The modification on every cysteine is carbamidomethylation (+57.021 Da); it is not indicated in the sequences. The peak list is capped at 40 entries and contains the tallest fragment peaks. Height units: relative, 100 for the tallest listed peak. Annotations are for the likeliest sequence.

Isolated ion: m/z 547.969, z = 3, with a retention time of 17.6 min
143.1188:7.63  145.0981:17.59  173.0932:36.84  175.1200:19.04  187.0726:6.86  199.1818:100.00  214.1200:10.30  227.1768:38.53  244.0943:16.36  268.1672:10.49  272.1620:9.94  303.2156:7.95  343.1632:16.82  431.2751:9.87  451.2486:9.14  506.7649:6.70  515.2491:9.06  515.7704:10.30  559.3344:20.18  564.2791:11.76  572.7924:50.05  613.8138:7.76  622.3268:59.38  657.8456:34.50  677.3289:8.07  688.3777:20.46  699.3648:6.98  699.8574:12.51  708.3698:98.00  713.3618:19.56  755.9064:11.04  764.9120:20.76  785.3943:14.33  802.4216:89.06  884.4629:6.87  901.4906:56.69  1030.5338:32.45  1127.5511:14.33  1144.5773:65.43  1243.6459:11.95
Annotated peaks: y1 = 175.12; y2 = 303.22; y3 = 431.28; y4 = 559.33; y5 = 688.38; y6 = 802.42; y7 = 901.49; y7++ = 451.25; y8 = 1030.53; y8++ = 515.77; y9 = 1144.58; y9++ = 572.79; y10 = 1243.65; y10++ = 622.33; y11++ = 657.85; y12++ = 708.37; y13++ = 764.91; b2 = 227.18; y6-NH3 = 785.39; y7-NH3 = 884.46; y8-H2O++ = 506.76; y9-NH3 = 1127.55; y9-NH3++ = 564.28; y10-NH3++ = 613.81; y12-H2O++ = 699.36; y12-NH3++ = 699.86; y13-H2O++ = 755.91; a2 = 199.18; internal TA-CO = 145.10; internal TA = 173.09; internal VN = 214.12; internal NE = 244.09; internal TAV = 272.16; internal VNE = 343.16
Leading candidate: ILTAVNEVNEQQKR
Estimated probability: 99%
Modified residues: none
Monoisotopic mass: 1640.8846 Da
Share of listed intensity explained: 94%
Bond coverage: 13 of 13
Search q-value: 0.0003
Protein's organism: Kuenenia stuttgartiensis
Neutral mass: 1640.885 Da
Stretches of unproven order: none

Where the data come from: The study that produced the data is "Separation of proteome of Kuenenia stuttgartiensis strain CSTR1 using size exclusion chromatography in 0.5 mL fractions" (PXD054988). Taxon: Candidatus Kuenenia stuttgartensis. Sample conditions: run type: fraction series; strain: CSTR1; material: cell extract; extract: size exclusion fraction F3 (0.5 mL); fraction: F3. Enzyme: trypsin. Instrument and fragmentation method: Orbitrap Fusion, HCD.